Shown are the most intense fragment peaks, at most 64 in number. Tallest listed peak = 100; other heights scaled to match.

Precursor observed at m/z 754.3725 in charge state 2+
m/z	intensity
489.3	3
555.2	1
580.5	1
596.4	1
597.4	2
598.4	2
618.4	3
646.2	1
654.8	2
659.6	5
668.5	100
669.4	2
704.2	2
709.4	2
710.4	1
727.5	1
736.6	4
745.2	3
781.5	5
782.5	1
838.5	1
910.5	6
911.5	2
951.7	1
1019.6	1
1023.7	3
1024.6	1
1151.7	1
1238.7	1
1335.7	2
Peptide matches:
- TAPSQLEYESNIR 0.99
PTMs: none; Theoretical neutral mass: 1506.7314 Da; Error: -0.7 ppm; Backbone bonds with an ion: 6 of 12; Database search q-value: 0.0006; From protein: Translation initiation factor IF-2 (infB, A0A1M6CDV7); Neutral mass: 1506.730 Da
Fragment assignments: 668.5 = y11^2, 910.5 = y7, 781.5 = y6, 659.6 = y11-H2O^2, 1023.7 = y8, 489.3 = y4, 618.4 = y5, 709.4 = b7-H2O, 911.5 = y7+i, 1335.7 = y11, 598.4 = b6, 1024.6 = y8+i, 782.5 = y6+i, 1019.6 = b9

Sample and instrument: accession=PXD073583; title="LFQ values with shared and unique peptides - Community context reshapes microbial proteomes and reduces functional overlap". Conditions of this sample: medium: YCFA medium. enzyme=trypsin. The technique used to fragment the peptides was CID. Fragment m/z values are accurate only to about 0.5.